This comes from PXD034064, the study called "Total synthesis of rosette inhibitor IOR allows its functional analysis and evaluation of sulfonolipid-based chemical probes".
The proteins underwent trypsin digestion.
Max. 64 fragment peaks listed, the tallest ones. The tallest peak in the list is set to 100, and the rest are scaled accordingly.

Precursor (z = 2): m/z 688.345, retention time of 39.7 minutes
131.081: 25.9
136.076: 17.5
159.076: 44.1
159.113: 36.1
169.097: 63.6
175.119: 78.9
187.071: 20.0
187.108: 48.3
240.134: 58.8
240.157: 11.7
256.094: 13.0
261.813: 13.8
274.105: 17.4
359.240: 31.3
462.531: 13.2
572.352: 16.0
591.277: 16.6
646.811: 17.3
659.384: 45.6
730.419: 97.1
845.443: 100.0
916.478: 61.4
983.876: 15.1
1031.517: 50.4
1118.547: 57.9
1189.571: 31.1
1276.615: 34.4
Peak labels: [(175.119, "y1"), (359.240, "y3"), (572.352, "y5"), (659.384, "y6"), (730.419, "y7"), (845.443, "y8"), (916.478, "y9"), (1031.517, "y10"), (1118.547, "y11"), (1189.571, "y12"), (1276.615, "y13"), (187.108, "b2"), (169.097, "b2-H2O"), (240.134, "b3-H2O"), (159.113, "a2"), (131.081, "SA-CO internal"), (159.076, "SA internal"), (187.071, "DA internal"), (256.094, "ASD-H2O internal"), (274.105, "ASD internal")]
Top candidate: VSASDADASNVAIR
P(correct): 99%
Alternatives: none
Modifications: none
Molecular formula: C55H94N18O23
Theoretical neutral mass: 1374.6739 Da
Bond coverage: 11 of 13
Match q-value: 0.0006
Neutral mass: 1374.675 Da